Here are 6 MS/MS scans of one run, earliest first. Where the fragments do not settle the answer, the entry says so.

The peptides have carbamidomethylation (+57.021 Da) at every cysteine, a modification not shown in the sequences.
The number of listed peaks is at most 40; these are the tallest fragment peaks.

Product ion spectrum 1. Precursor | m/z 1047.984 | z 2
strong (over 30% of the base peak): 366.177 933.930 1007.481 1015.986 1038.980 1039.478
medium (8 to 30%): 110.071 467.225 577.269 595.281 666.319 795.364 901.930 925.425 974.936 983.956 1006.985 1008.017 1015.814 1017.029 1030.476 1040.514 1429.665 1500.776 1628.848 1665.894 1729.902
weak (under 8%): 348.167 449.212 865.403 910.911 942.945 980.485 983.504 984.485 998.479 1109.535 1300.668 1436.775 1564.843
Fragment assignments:
  1429.665 y(11)
  865.403 y(14)^2+
  933.930 y(15)^2+
  366.177 b(3)
  467.225 b(4)
  595.281 b(5)
  666.319 b(6)
  795.364 b(7)
  910.911 b(15)^2+
  974.936 b(16)^2+
  901.930 y(15)-CH4SO^2+
  925.425 y(15)-NH3^2+
  348.167 b(3)-H2O
  449.212 b(4)-H2O
  577.269 b(5)-H2O
  1015.986 parent-CH4SO^2+
  1038.980 parent-H2O^2+
  1039.478 parent-NH3^2+
  110.071 imm. H
First choice: EVHTQAENAEFM(ox)RNFQK (confidence 99%)
PTMs: oxidation on M12; Bonds covered: 8 of 16; Stretches of unproven order: E1-V2, N8-F15

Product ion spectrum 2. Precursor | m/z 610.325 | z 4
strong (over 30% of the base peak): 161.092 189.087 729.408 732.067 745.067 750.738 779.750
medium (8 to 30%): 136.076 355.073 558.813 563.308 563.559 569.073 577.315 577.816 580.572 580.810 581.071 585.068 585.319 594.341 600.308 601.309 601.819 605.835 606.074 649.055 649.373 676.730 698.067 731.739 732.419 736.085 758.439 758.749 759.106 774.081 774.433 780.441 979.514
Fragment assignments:
  731.739 y(17)^3+
  750.738 y(18)^3+
  563.308 y(18)^4+
  779.750 y(19)^3+
  585.068 y(19)^4+
  189.087 b(2)
  161.092 a(2)
  605.835 parent-H2O^4+
  606.074 parent-NH3^4+
  136.076 imm. Y
  563.559 y(18)^4+ iso1
  585.319 y(19)^4+ iso1
  732.067 y(17)^3+ iso1
First choice: TSGTM(ox)NNYPTWRRTLLRRAK (confidence 60%); other (confidence 40%)

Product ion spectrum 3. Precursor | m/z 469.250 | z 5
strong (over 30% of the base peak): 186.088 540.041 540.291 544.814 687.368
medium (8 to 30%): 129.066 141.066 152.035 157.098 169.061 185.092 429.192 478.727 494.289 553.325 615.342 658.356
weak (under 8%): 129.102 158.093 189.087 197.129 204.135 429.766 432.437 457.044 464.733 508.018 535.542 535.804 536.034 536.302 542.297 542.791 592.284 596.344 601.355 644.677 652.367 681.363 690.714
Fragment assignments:
  204.135 y(2)
  429.766 y(8)^2+
  494.289 y(9)^2+
  544.814 y(10)^2+
  601.355 y(11)^2+
  553.325 y(15)^3+
  615.342 y(17)^3+
  658.356 y(18)^3+
  687.368 y(19)^3+
  186.088 b(2)
  129.102 y(1)-H2O
  535.804 y(10)-H2O^2+
  536.302 y(10)-NH3^2+
  169.061 b(2)-NH3
  158.093 a(2)
  157.098 int. PS-CO
  185.092 int. PS
First choice: GQPSEGESRNVLTESARIARGK (confidence 99%)
PTMs: none; Bonds covered: 10 of 21; Stretches of unproven order: G1-Q2, G6-E7, S8-V11, S15-R20, G21-K22

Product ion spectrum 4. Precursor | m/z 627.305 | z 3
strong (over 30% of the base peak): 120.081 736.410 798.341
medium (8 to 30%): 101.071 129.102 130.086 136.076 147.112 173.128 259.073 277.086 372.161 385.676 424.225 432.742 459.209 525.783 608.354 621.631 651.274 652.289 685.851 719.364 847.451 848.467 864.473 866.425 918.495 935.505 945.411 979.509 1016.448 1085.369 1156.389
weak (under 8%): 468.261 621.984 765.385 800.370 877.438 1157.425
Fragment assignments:
  147.112 y(1)
  608.354 y(5)
  736.410 y(6)
  864.473 y(7)
  432.742 y(7)^2+
  935.505 y(8)
  468.261 y(8)^2+
  651.274 b(5)
  798.341 b(6)
  945.411 b(7)
  1016.448 b(8)
  129.102 y(1)-H2O
  130.086 y(1)-NH3
  847.451 y(7)-NH3
  424.225 y(7)-NH3^2+
  621.631 parent-NH3^3+
  101.071 imm. Q
  120.081 imm. F
  136.076 imm. Y
First choice: SERYDFFAQQTRFGK (confidence 99%)
PTMs: none; Bonds covered: 7 of 14; Stretches of unproven order: S1-D5, T11-G14

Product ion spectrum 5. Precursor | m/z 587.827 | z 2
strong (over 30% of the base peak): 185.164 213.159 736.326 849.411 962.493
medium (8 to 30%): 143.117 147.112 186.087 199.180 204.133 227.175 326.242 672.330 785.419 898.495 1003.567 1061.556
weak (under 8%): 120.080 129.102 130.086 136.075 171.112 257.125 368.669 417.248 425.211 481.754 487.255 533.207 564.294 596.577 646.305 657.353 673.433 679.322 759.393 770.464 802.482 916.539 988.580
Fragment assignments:
  147.112 y(1)
  204.133 y(2)
  417.248 y(4)
  736.326 y(7)
  368.669 y(7)^2+
  849.411 y(8)
  425.211 y(8)^2+
  962.493 y(9)
  481.754 y(9)^2+
  1061.556 y(10)
  213.159 b(2)
  326.242 b(3)
  129.102 y(1)-H2O
  130.086 y(1)-NH3
  672.330 y(7)-CH4SO
  898.495 y(9)-CH4SO
  185.164 a(2)
  143.117 int. LG-CO
  171.112 int. LG
  199.180 int. LL-CO
  227.175 int. LL
First choice: IVLLGDM(ox)NVGK (confidence 99%)
PTMs: oxidation on M7; Bonds covered: 7 of 10; Stretches of unproven order: G5-M7, N8-V9

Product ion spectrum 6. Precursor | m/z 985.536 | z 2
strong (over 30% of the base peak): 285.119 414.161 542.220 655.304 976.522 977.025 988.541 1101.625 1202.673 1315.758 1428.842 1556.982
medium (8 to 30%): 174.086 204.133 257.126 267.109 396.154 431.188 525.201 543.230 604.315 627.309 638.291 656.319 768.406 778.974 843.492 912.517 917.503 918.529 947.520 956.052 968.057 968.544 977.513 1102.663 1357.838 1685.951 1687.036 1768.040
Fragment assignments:
  204.133 y(2)
  917.503 y(8)
  988.541 y(9)
  1101.625 y(10)
  1202.673 y(11)
  1315.758 y(12)
  1428.842 y(13)
  1685.951 y(15)
  285.119 b(2)
  414.161 b(3)
  542.220 b(4)
  655.304 b(5)
  267.109 b(2)-H2O
  396.154 b(3)-H2O
  257.126 a(2)
  627.309 a(5)
  976.522 parent-H2O^2+
  977.025 parent-NH3^2+
First choice: (ac)-NQEQLLTLASILREDGK (confidence 99%)
PTMs: acetylation on the N-terminus; Bonds covered: 9 of 16; Stretches of unproven order: N1-Q2, S10-D15, G16-K17

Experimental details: The material is from Homo sapiens. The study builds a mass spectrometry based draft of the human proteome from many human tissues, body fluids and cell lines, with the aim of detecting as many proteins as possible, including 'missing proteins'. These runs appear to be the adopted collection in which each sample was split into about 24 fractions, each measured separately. The sample was digested using trypsin. Peptides were fragmented with HCD.